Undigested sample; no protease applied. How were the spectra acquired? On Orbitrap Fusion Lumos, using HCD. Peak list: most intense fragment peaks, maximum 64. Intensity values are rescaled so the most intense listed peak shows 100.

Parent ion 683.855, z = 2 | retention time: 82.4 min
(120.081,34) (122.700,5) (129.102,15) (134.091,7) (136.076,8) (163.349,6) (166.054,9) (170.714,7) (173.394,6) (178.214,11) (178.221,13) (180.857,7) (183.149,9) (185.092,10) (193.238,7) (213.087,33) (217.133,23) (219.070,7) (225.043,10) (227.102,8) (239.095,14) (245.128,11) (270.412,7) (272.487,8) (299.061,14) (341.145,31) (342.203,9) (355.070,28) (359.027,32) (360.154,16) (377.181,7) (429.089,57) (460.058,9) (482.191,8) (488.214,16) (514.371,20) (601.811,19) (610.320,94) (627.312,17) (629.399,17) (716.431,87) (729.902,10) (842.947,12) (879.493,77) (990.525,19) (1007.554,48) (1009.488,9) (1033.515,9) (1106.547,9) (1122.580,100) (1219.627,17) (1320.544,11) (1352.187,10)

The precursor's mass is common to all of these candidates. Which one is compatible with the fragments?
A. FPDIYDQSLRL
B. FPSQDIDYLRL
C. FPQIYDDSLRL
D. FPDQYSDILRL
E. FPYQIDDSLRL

Answer D: FPDQYSDILRL.

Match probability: 99%
Fragment matches:
120.081  Imm-F
136.076  Imm-Y
185.092  internal PD-CO
213.087  internal PD
217.133  a2
245.128  b2
341.145  internal PDQ
342.203  internal DIL
360.154  b3
488.214  b4
514.371  y4
601.811  y10-NH3++
610.320  y10++
629.399  y5
716.431  y6
879.493  y7
990.525  y8-NH3
1007.554  y8
1122.580  y9
1219.627  y10